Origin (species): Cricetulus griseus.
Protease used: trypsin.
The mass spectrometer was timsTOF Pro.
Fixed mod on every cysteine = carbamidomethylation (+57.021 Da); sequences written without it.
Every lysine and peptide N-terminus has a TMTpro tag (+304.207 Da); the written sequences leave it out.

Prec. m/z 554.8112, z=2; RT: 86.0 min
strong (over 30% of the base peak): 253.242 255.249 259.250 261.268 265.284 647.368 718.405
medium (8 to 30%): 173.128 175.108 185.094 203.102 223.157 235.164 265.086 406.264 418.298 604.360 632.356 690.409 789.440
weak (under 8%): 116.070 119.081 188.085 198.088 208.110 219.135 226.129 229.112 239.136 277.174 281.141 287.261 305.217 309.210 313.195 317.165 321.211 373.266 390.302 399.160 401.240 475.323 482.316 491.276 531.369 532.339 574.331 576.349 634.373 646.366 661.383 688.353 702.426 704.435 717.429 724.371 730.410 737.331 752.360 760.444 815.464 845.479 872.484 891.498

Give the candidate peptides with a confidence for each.
IGGDAATTV 0.99

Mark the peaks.
b4 (647.368), b5 (718.405), b6 (789.440), b1 (418.298), a5 (690.409), b2 (475.323), y2 (219.135), a1 (390.302), whole tag (305.217), b3 (532.339), b7-18 (872.484)

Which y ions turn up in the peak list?
y2.

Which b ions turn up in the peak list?
b1, b2, b3, b4, b5 and b6.